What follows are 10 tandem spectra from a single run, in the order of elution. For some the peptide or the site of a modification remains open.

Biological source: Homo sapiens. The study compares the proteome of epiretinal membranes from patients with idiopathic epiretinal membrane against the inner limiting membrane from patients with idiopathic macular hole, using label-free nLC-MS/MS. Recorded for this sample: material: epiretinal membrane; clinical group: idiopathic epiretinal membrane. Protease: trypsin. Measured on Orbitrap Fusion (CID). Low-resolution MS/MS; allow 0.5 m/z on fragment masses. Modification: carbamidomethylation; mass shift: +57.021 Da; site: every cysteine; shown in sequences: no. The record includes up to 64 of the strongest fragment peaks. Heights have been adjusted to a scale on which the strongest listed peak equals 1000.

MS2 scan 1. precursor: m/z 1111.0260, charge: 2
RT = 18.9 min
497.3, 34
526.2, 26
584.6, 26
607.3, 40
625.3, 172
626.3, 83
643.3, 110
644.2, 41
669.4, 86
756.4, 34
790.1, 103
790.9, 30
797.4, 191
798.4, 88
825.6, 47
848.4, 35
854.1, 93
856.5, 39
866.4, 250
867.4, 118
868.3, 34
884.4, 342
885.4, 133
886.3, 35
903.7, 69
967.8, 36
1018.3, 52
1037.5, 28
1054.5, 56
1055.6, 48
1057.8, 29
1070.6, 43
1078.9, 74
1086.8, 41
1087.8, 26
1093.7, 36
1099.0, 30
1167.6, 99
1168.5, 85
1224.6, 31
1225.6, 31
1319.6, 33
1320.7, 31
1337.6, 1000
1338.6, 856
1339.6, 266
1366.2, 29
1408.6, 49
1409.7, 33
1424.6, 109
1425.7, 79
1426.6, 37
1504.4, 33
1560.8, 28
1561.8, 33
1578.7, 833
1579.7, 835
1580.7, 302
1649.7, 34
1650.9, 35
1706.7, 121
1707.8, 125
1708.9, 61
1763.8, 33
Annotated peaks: 497.3 is b6-H2O; 625.3 is b8-H2O; 626.3 is b8-H2O iso1; 643.3 is b8; 644.2 is b8 iso1; 669.4 is y15^2; 756.4 is b9; 790.1 is y18^2; 797.4 is y9; 798.4 is y9 iso1; 825.6 is y19^2; 854.1 is y20^2; 856.5 is a11; 866.4 is b11-H2O or y10-H2O; 884.4 is y10 or b11; 1167.6 is y13; 1168.5 is y13 iso1; 1224.6 is y14; 1337.6 is y15; 1338.6 is y15 iso1; 1408.6 is y16; 1409.7 is y16 iso1; 1424.6 is b17; 1425.7 is b17 iso1; 1560.8 is y18-H2O; 1578.7 is y18; 1579.7 is y18 iso1; 1649.7 is y19; 1650.9 is y19 iso1; 1706.7 is y20; 1707.8 is y20 iso1
Candidate peptides:
1) GETGAVGAP[+15.9949]GAP[+15.9949]GP[+15.9949]P[+15.9949]GSP[+15.9949]GPAGPTGK [0.60]
2) GETGAVGAP[+15.9949]GAP[+15.9949]GPP[+15.9949]GSPGP[+15.9949]AGP[+15.9949]TGK [0.10]
The fragments leave the site open.
Precursor neutral mass: 2220.037 Da

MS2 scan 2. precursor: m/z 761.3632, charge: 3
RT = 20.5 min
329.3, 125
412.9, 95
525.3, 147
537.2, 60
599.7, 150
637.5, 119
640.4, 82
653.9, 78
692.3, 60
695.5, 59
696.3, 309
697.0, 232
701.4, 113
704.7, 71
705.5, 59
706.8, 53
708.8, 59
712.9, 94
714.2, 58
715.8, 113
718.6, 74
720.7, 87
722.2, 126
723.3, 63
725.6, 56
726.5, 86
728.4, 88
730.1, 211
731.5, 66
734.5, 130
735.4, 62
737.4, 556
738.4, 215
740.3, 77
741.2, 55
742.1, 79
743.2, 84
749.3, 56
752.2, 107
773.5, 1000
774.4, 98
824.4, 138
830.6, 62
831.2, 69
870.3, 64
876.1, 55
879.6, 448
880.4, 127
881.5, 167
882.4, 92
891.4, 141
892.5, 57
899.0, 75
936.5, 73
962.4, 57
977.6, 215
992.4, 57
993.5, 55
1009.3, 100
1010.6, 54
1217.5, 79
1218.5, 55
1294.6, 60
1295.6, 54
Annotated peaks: 329.3 is y3; 412.9 is y8^2; 525.3 is b5; 637.5 is b13^2; 692.3 is b14-H2O^2; 696.3 is y14^2; 701.4 is b14^2; 715.8 is y15-H2O^2; 730.1 is b15^2; 737.4 is b7; 738.4 is b7 iso1; 773.5 is y16^2; 824.4 is y8; 879.6 is y18^2; 881.5 is y9; 882.4 is y9 iso1; 891.4 is b9; 892.5 is b9 iso1; 977.6 is b20^2; 992.4 is y10-NH3; 1009.3 is y10; 1294.6 is y13; 1295.6 is y13 iso1
Candidate peptides:
1) APKDIPDPGPP[+15.9949]GDQGP[+15.9949]P[+15.9949]GPDGPR [0.15]
2) APKDIPDPGPP[+15.9949]GDQGPP[+15.9949]GP[+15.9949]DGPR [0.15]
The fragments leave the site open.
Precursor neutral mass: 2281.068 Da

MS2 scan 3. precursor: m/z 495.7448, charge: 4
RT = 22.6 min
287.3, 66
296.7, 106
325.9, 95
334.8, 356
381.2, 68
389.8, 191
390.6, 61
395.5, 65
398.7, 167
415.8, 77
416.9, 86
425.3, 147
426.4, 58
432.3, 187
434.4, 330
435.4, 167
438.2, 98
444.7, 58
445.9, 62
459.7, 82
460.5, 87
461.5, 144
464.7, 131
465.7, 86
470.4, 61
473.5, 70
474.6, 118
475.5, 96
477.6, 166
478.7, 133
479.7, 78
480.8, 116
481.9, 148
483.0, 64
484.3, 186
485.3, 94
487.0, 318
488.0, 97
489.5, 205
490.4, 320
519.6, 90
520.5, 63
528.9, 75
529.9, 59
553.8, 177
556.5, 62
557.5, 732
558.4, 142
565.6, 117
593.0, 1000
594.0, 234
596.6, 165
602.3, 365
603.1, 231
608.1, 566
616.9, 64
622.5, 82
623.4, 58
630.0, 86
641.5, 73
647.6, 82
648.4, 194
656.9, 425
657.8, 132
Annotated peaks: 334.8 is b6^2; 434.4 is b8^2; 528.9 is y8^2; 557.5 is y9^2; 593.0 is y10^2; 608.1 is y15^3; 656.9 is y11^2
Candidate peptides:
1) GTQHIMQAGQ[+0.9840]TLHLQCR [0.50]
2) GTQHIMQAGQTLHLQ[+0.9840]CR [0.40]
The fragments leave the site open.
Protein match: Vascular endothelial growth factor receptor 1 (FLT1, P17948)
Location: 38-54
Precursor neutral mass: 1978.950 Da

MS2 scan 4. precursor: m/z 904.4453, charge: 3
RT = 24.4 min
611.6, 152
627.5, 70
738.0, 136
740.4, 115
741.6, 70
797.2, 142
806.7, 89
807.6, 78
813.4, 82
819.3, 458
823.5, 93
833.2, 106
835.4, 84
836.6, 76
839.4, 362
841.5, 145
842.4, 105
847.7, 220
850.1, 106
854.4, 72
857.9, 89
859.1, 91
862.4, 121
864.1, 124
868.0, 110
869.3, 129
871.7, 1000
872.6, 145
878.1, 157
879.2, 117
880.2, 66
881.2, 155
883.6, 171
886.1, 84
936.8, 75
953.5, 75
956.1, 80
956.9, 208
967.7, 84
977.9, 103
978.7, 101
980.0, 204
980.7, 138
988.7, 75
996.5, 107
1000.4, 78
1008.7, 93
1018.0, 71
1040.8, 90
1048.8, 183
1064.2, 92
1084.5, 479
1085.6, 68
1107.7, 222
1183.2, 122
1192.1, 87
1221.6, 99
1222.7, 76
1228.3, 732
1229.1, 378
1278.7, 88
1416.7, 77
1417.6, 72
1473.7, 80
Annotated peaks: 611.6 is y13^2; 738.0 is y16^2; 740.4 is y8; 819.3 is y27^3; 841.5 is y9; 871.7 is y19^2; 953.5 is b11-NH3; 1107.7 is y24^2; 1183.2 is b27-H2O^2; 1192.1 is b27^2; 1221.6 is y13; 1222.7 is y13 iso1; 1228.3 is y27^2; 1278.7 is y14; 1416.7 is b16-NH3; 1417.6 is b16-NH3 iso1
Candidate peptides:
1) QGAP[+15.9949]GASGDRGPP[+15.9949]GPVGPP[+15.9949]GLTGPAGEPGR [0.35]
Precursor neutral mass: 2710.314 Da

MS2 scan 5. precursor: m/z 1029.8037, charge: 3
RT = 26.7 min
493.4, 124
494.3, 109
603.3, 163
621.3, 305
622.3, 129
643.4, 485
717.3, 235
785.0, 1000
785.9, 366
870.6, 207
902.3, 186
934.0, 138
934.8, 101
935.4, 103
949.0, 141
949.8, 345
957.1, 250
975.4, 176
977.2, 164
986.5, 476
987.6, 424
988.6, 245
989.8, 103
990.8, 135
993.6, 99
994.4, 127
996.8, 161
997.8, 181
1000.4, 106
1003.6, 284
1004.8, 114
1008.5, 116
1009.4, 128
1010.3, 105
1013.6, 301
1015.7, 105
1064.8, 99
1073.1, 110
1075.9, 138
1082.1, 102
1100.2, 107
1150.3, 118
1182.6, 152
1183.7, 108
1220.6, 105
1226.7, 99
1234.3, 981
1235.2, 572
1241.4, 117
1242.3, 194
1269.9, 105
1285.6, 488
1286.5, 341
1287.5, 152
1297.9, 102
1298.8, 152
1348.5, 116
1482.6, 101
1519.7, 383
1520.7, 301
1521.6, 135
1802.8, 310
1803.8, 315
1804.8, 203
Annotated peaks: 603.3 is b8-H2O; 621.3 is b8; 622.3 is b8 iso1; 643.4 is y13^2; 717.3 is y7; 785.0 is y16^2; 870.6 is y18^2; 902.3 is b20^2; 949.8 is b21-H2O^2; 986.5 is y10; 1220.6 is b14; 1234.3 is y25^2; 1269.9 is y26^2; 1285.6 is y13; 1286.5 is y13 iso1; 1348.5 is b15; 1519.7 is b17; 1520.7 is b17 iso1; 1802.8 is b20; 1803.8 is b20 iso1
Candidate peptides:
1) GPP[+15.9949]GPAGAPGP[+15.9949]QGFQGNPGEP[+15.9949]GEP[+15.9949]GVSGPM[+15.9949]GPR [0.15]
2) GP[+15.9949]PGPAGAP[+15.9949]GPQGFQGNPGEP[+15.9949]GEP[+15.9949]GVSGPM[+15.9949]GPR [0.15]
The fragments leave the site open.
Precursor neutral mass: 3086.389 Da

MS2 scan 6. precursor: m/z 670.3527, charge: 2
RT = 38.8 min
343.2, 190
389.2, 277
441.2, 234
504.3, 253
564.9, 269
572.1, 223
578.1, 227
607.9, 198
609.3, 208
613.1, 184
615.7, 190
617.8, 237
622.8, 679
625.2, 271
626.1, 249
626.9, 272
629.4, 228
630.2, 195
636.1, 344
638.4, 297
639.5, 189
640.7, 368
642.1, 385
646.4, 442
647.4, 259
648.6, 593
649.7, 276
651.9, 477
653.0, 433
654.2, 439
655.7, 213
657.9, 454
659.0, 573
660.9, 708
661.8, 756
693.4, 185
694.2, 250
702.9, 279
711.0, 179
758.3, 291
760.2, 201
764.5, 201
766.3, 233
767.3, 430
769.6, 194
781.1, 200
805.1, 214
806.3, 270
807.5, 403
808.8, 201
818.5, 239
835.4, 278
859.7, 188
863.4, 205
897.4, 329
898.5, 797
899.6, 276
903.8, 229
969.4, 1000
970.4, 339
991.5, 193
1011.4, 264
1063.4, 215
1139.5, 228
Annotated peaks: 343.2 is a4; 629.4 is b6-H2O; 693.4 is y6; 806.3 is y7; 807.5 is b7; 969.4 is y8; 970.4 is y8 iso1; 991.5 is b9; 1139.5 is y10
Candidate peptides:
1) ISGIYICIASN[+0.9840]K [0.65]
Precursor neutral mass: 1338.691 Da

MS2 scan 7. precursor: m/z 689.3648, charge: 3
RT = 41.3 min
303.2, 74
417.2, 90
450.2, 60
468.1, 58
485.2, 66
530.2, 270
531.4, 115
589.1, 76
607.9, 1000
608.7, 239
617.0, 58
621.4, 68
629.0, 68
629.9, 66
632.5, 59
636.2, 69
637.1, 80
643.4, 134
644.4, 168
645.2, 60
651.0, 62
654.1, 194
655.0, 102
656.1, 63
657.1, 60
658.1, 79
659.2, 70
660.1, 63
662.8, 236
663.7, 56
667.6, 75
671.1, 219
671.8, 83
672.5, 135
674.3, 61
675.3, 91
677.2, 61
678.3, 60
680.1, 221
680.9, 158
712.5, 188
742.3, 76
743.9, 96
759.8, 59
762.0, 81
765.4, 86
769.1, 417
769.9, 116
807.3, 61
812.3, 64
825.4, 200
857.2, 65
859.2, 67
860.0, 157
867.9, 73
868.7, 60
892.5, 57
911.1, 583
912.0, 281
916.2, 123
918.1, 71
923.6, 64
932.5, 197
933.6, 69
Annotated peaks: 303.2 is y3; 417.2 is y4; 530.2 is y5; 531.4 is y5 iso1; 607.9 is y11^2; 636.2 is b6-H2O; 643.4 is y6; 662.8 is b12^2; 712.5 is b13^2; 742.3 is y7; 769.1 is b14^2; 825.4 is b15^2; 918.1 is b17^2; 923.6 is y17^2
Candidate peptides:
1) GYQPAHPTFPVEVLINAGR [0.99]
Formula: C95H144N26O26
Calculated mass: 2065.0745 Da
Matched intensity: 36%
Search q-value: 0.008
Protein match: Laminin subunit alpha-5 (LAMA5, O15230)
Location: 1305-1323
Precursor neutral mass: 2065.073 Da
Residues the ladder does not order: G1-Y2, Q3-T8, F9-E12, G18-R19

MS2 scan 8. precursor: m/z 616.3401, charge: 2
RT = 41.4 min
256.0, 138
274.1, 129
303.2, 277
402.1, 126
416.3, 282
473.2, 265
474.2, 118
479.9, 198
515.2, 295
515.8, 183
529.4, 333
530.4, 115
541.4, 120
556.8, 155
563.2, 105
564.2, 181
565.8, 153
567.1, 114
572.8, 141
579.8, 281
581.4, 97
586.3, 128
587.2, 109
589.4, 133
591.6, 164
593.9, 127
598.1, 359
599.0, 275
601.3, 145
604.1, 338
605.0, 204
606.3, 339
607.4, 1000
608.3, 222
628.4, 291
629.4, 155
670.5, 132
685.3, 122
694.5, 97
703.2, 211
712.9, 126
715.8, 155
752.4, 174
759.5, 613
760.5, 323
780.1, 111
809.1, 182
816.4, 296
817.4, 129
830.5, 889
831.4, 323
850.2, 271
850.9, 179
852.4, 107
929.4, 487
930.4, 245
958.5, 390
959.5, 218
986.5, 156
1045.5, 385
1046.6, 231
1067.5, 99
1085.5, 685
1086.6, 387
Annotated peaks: 256.0 is b3-H2O; 274.1 is b3; 303.2 is y3; 402.1 is b4; 416.3 is y4; 473.2 is b5; 479.9 is y9^2; 529.4 is y5; 530.4 is y5 iso1; 586.3 is b6-H2O; 604.1 is b6; 607.4 is p-H2O^2; 628.4 is y6; 629.4 is y6 iso1; 685.3 is b7-H2O; 703.2 is b7; 759.5 is y7; 760.5 is y7 iso1; 816.4 is b8; 817.4 is b8 iso1; 830.5 is y8; 831.4 is y8 iso1; 929.4 is b9; 930.4 is b9 iso1; 958.5 is y9; 959.5 is y9 iso1; 986.5 is b10; 1067.5 is b11-H2O; 1085.5 is b11; 1086.6 is b11 iso1
Candidate peptides:
1) DSAQAMVLLGVK [0.99]
Formula: C53H94N14O17S
Calculated mass: 1230.6642 Da
Matched intensity: 60%
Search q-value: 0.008
Protein match: Collagen alpha-1(XVIII) chain (COL18A1, P39060)
Location: 528-539
Precursor neutral mass: 1230.666 Da
Residues the ladder does not order: D1-A3

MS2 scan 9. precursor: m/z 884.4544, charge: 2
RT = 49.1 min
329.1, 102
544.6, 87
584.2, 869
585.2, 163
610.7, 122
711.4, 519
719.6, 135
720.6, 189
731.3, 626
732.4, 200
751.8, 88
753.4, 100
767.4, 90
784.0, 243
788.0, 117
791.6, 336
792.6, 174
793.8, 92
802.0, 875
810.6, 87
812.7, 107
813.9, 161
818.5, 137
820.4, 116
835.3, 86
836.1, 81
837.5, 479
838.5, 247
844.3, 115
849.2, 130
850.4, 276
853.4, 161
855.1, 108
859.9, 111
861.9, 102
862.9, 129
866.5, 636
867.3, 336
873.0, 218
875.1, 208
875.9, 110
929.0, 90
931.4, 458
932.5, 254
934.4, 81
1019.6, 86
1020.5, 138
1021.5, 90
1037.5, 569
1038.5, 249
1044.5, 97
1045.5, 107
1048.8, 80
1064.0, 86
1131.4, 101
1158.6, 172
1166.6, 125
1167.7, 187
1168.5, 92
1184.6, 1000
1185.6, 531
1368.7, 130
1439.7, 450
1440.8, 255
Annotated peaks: 329.1 is y2; 584.2 is y5; 585.2 is y5 iso1; 731.3 is y6; 732.4 is y6 iso1; 820.4 is b8-NH3; 837.5 is b8; 838.5 is b8 iso1; 844.3 is y7; 931.4 is y8; 932.5 is y8 iso1; 1020.5 is b10-NH3; 1021.5 is b10-NH3 iso1; 1037.5 is b10; 1038.5 is b10 iso1; 1044.5 is y9; 1158.6 is y10; 1166.6 is b11-H2O; 1184.6 is b11; 1185.6 is b11 iso1; 1368.7 is y12 or b13; 1439.7 is b14; 1440.8 is b14 iso1
Candidate peptides:
1) LDGNPINLSLFPSAYF [0.99]
Formula: C84H122N18O24
Calculated mass: 1766.8879 Da
Matched intensity: 51%
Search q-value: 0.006
Protein match: Opticin (OPTC, Q9UBM4)
Location: 306-321
Precursor neutral mass: 1766.894 Da
Residues the ladder does not order: L1-I6, P12-A14, Y15-F16

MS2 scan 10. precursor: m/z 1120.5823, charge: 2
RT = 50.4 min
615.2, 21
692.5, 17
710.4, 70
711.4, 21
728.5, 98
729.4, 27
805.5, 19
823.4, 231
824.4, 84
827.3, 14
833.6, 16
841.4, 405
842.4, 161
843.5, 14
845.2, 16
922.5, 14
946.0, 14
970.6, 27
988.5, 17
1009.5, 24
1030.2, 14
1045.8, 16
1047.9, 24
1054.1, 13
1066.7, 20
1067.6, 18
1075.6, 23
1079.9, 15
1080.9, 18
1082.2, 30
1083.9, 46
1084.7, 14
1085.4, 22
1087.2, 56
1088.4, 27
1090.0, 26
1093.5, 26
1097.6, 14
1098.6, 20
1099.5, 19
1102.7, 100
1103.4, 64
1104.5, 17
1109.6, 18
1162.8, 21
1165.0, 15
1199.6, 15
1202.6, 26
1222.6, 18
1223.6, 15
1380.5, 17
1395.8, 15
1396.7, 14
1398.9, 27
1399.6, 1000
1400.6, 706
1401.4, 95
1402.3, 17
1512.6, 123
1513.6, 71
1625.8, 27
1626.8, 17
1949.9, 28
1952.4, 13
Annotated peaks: 615.2 is b6; 710.4 is b7-H2O; 711.4 is b7-H2O iso1; 728.5 is b7; 729.4 is b7 iso1; 823.4 is b8-H2O; 824.4 is b8-H2O iso1; 841.4 is b8; 842.4 is b8 iso1; 1009.5 is b10; 1399.6 is y13; 1400.6 is y13 iso1; 1512.6 is y14; 1513.6 is y14 iso1; 1625.8 is y15; 1626.8 is y15 iso1
Candidate peptides:
1) TDIATLLIPAITTADAGFYLC [0.90]
Formula: C102H162N22O32S
Calculated mass: 2239.1446 Da
Matched intensity: 73%
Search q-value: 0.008
Protein match: Basement membrane-specific heparan sulfate proteoglycan core protein (HSPG2, P98160)
Location: 2005-2025
Precursor neutral mass: 2239.150 Da
Residues the ladder does not order: T1-L6, P9-A10, I11-C21